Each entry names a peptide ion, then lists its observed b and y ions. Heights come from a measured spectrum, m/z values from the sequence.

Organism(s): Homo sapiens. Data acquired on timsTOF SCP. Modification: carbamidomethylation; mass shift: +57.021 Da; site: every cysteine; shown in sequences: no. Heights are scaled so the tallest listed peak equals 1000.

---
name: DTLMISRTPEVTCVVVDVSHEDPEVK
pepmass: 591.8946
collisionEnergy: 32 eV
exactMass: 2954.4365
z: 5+
m_z: [375.22,461.21,472.28,572.79,574.29,627.30,716.35,918.47,1070.02]
h: [430,640,553,1000,132,640,535,614,482]
ion: ["y3","b4","y4","b10++","b5","y11++","y6","b8","y19++"]

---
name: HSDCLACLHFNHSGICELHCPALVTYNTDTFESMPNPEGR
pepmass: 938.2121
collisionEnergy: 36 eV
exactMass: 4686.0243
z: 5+
m_z: [232.14,335.17,458.24,508.73,582.26,632.78,669.33,678.28,800.37,887.40,979.43,1016.45,1163.52,1264.56,1268.57]
h: [258,186,150,195,150,282,1000,164,173,231,211,135,61,92,166]
ion: ["y2","y6++","y4","y9++","y10++","y11++","y6","b11++","y7","y8","y17++","y9","y10","y11","y22++"]

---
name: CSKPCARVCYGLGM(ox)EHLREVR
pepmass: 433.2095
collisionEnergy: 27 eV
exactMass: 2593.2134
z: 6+
m_z: [248.07,274.19,376.16,403.23,405.24,469.76,543.28,571.79,628.33,656.84]
h: [540,873,190,603,1000,635,746,714,754,714]
ion: ["b2","y2","b3","y3","y6++","y7++","y8++","y9++","y10++","y11++"]

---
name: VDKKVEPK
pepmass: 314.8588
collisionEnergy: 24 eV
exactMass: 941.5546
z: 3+
m_z: [244.17,364.74,422.25,471.29,472.28,570.36,600.37]
h: [848,556,861,629,331,338,1000]
ion: ["y2","y6++","y7++","b4","y4","b5","y5"]

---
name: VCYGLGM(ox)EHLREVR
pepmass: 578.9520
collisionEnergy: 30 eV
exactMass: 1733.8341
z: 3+
m_z: [260.11,274.19,403.23,423.17,469.76,480.19,543.28,571.79,628.33,656.84,672.42,731.33,738.37,818.39]
h: [670,340,263,321,297,340,498,368,392,828,387,387,1000,306]
ion: ["b2","y2","y3","b3","y7++","b4","y8++","y9++","y10++","y11++","y5","b12++","y12++","y13++"]

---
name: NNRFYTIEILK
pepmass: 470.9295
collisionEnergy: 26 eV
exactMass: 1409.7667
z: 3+
m_z: [373.28,502.32,532.26,615.41,695.33,716.46,796.37]
h: [523,1000,794,112,439,383,505]
ion: ["y3","y4","b4","y5","b5","y6","b6"]

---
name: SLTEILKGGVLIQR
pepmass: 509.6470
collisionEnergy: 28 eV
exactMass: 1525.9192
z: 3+
m_z: [265.18,302.17,303.18,343.22,416.26,431.21,435.78,492.32,529.35,544.30,548.86,612.88,613.39,628.41,657.38,663.91,685.44,720.45,742.46,785.48,842.50,870.55,899.52,983.64,998.59,1096.72]
h: [72,55,185,85,221,19,364,221,456,87,334,50,355,50,81,1000,135,74,531,56,50,250,57,57,43,35]
ion: ["y4++","b3","y2","y6++","y3","b4","y8++","y9++","y4","b5","y10++","b12++","y11++","y5","b6","y12++","y6","y13++","y7","b7","b8","y8","b9","y9","b10","y10"]

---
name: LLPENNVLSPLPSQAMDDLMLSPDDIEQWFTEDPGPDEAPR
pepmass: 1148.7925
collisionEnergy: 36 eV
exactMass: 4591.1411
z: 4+
m_z: [419.71,477.22,758.84,953.43,1107.48,1151.00]
h: [910,870,550,320,1000,940]
ion: ["y8++","y9++","y13++","y9","y19++","y20++"]

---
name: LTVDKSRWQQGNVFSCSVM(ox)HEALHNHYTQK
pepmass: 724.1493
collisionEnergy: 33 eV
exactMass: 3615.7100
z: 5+
m_z: [493.77,539.28,557.33,557.80,621.83,650.34,676.34,689.34,707.37,756.90,762.85,790.38,935.92,979.44]
h: [651,473,899,954,604,674,302,542,1000,542,488,651,690,457]
ion: ["b8++","y4","b5","b9++","b10++","b11++","y5","y11++","b12++","b13++","y12++","y6","y15++","y16++"]

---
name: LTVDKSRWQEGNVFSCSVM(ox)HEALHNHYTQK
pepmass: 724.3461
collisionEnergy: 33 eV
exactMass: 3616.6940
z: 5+
m_z: [215.14,376.22,395.70,464.23,557.80,676.34,689.34,757.39,762.85,790.38,800.46,979.44,986.54]
h: [1000,561,836,646,939,500,672,672,405,198,414,535,216]
ion: ["b2","y3","y6++","y7++","b9++","y5","y11++","b13++","y12++","y6","b7","y16++","b8"]

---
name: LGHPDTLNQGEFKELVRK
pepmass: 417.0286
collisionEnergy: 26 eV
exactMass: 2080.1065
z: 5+
m_z: [260.63,303.21,460.29,515.37,520.25,553.32,621.30,644.41,734.38,772.50]
h: [626,652,600,548,565,870,557,1000,261,635]
ion: ["b5++","y2","y7++","y4","b5","y9++","b6","y5","b7","y6"]

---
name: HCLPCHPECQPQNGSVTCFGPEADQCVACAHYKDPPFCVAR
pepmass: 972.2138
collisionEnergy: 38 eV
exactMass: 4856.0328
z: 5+
m_z: [805.32,846.39,846.43,975.94,1039.97,1097.48,1133.00,1246.05,1274.56]
h: [409,540,511,817,474,1000,723,445,226]
ion: ["b6","y14++","y7","y16++","y17++","y18++","y19++","y21++","y22++"]

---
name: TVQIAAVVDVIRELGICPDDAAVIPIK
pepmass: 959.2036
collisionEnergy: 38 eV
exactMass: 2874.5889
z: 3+
m_z: [329.18,357.25,442.27,470.33,513.30,519.80,584.34,599.81,684.86,697.90,754.45,782.48,782.96,883.98,1047.57,1182.15]
h: [691,1000,557,412,546,464,278,763,546,619,587,309,804,711,814,763]
ion: ["b3","y3","b4","y4","b5","y10++","b6","y11++","y13++","b13++","b14++","b8","b15++","y16++","y19++","y22++"]